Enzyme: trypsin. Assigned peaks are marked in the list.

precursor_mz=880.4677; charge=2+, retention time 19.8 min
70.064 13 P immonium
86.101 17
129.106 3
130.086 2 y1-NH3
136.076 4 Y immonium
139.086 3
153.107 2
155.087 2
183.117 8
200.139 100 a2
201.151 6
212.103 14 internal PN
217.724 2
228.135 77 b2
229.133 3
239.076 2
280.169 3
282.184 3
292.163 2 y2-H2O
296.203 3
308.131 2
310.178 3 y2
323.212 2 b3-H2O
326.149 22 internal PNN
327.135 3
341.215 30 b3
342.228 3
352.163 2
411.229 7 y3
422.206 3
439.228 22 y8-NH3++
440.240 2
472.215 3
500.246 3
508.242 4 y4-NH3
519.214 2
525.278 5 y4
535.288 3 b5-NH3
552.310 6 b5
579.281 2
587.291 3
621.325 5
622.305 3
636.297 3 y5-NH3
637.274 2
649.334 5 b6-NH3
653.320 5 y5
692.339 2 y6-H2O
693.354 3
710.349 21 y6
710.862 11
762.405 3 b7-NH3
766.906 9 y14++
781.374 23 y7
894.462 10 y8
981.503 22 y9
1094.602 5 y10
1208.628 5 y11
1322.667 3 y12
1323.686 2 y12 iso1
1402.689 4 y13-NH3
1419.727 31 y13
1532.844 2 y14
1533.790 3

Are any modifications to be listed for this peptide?
No, none to report.

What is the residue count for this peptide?
A total of 16 residues.

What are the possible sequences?
1) NILPNNISIAGQNTYK (prob. 99%)